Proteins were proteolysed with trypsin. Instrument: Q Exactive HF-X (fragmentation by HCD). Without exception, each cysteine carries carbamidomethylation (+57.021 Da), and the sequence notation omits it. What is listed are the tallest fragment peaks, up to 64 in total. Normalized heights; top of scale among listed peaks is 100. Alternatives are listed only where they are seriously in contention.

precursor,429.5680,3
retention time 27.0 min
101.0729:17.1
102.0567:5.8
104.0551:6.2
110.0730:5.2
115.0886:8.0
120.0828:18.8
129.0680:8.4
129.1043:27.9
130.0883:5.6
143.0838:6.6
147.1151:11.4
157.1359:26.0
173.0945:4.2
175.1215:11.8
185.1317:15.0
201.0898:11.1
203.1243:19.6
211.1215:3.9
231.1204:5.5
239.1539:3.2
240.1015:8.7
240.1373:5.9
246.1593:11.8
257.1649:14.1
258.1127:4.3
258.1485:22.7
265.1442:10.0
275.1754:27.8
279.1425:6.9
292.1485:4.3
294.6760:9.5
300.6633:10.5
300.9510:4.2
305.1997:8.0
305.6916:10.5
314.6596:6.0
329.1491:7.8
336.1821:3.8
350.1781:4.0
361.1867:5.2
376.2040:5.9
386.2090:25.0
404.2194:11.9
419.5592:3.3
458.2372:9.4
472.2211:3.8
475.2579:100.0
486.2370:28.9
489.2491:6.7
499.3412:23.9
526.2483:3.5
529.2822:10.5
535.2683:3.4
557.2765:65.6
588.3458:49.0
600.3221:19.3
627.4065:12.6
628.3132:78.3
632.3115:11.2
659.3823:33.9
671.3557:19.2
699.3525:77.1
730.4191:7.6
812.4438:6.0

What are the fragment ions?
147.1151 y1 +K | 275.1754 y2 +Q | 404.2194 y3 +E | 475.2579 y4 +A | 588.3458 y5 +L | 294.6760 y5(2+) | 659.3823 y6 +A | 730.4191 y7 +A | 486.2370 b4 | 557.2765 b5 +A | 279.1425 b5(2+) | 628.3132 b6 +A | 314.6596 b6(2+) | 699.3525 b7 +A | 350.1781 b7(2+) | 812.4438 b8 +L | 129.1043 y1-18 | 130.0883 y1-17 | 257.1649 y2-18 | 258.1485 y2-17 | 386.2090 y3-18 | 211.1215 b2-17 | 529.2822 a5 | 600.3221 a6 | 671.3557 a7 | 115.0886 AA-28 internal | 143.0838 AA internal | 157.1359 AL-28 internal | 173.0945 EA-28 internal | 185.1317 AL internal | 201.0898 EA internal | 240.1015 EQ-18 internal | 258.1127 EQ internal | 329.1491 AEQ internal | 101.0729 imm. Q | 102.0567 imm. E

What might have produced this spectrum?
AREEAAALAEQK (0.99)

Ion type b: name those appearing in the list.
b4, b5, b6, b7 and b8.